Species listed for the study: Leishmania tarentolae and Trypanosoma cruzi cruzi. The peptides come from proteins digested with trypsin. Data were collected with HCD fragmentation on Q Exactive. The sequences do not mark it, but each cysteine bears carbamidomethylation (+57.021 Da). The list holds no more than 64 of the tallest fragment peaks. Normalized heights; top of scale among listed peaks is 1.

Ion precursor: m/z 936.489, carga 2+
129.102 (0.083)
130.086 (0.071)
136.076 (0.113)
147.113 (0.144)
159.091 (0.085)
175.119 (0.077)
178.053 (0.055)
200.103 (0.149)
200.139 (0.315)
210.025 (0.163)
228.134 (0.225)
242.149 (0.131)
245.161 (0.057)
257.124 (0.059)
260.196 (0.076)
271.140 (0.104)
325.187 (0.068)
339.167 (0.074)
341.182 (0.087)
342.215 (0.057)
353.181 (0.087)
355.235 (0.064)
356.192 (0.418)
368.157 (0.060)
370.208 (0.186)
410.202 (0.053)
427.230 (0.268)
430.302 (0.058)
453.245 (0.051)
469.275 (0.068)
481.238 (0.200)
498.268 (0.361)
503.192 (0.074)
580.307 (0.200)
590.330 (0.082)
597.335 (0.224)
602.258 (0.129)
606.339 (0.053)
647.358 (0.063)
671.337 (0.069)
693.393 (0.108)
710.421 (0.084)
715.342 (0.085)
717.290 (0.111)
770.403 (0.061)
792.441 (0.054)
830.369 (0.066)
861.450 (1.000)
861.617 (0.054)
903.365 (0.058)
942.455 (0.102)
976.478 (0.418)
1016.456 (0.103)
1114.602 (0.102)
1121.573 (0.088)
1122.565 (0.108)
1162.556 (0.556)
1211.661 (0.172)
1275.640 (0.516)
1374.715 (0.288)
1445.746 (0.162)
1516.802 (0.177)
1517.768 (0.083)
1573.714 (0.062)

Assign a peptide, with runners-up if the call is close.
1. NLQAAVLWDPSSCAVLK (0.99)

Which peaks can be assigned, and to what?
861.450 y8, 1162.556 y10, 1275.640 y11, 976.478 y9, 356.192 b3, 498.268 b5, 200.139 a2, 1374.715 y12, 427.230 b4, 228.134 b2, 597.335 b6, 580.307 b6-17, 481.238 b5-17, 370.208 int QAAV, 1445.746 y13, 200.103 int QA, 147.113 y1, 242.149 int LQ, 602.258 int PSSCAV, 693.393 b7-17, 271.140 int QAA, 159.091 Imm-W, 710.421 b7, 129.102 y1-18, 590.330 y5, 260.196 y2, 503.192 int PSSCA, 339.167 b3-17, 130.086 y1-17, 355.235 int AAVL, 430.302 y4, 410.202 b4-17

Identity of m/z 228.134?
For m/z 228.134, the assignment is b2: the first 2 residues (NL), charge 1+.

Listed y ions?
y1, y2, y4, y5, y8, y9, y10, y11, y12 and y13.

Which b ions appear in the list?
b2, b3, b4, b5, b6 and b7.

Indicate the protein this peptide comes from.
TRUD domain-containing protein (LtaPh_1112700, A0A640KAZ6, Leishmania tarentolae), residues 516 to 532.